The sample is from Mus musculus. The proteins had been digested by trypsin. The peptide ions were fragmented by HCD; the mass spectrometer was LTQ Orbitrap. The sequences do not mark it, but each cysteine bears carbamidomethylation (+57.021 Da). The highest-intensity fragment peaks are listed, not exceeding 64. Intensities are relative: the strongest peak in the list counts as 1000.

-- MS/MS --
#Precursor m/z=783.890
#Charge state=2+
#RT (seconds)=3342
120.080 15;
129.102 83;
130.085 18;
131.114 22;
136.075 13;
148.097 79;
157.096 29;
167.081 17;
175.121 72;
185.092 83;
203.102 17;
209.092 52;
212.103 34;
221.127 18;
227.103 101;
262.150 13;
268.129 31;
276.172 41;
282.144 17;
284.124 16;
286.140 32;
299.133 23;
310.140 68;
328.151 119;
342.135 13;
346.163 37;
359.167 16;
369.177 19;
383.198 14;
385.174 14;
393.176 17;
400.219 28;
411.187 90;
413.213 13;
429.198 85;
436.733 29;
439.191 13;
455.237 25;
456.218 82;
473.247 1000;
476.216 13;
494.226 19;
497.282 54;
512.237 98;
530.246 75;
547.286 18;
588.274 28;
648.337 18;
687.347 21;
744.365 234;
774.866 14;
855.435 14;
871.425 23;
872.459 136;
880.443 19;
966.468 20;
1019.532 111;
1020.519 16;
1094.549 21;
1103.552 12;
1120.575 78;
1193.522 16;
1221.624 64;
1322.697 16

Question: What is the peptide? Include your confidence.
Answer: (ac)-TTTTTFKGVDPNSR
Confidence: very strong

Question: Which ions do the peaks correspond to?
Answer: y1 at 175.121, y2 at 262.150, y4 at 473.247, y5 at 588.274, y6 at 687.347, y7 at 744.365, y8 at 872.459, y8(2+) at 436.733, y9 at 1019.532, y10 at 1120.575, y11 at 1221.624, b3 at 346.163, b8 at 880.443, y3-17 at 359.167, y4-18 at 455.237, y4-17 at 456.218, y8-17 at 855.435, y10-17 at 1103.552, b2-18 at 227.103, b3-18 at 328.151, b4-18 at 429.198, b5-18 at 530.246, int(GV-28) at 129.102, int(GV) at 157.096, int(TT-18) at 185.092, int(TT) at 203.102, int(PN) at 212.103, int(FK) at 276.172, int(PNS) at 299.133, int(GVDP) at 369.177, int(KGVD) at 400.219, imm(F) at 120.080

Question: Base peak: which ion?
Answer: The identity of the m/z 473.247 peak is y4: the last 4 residues (PNSR), charge 1+.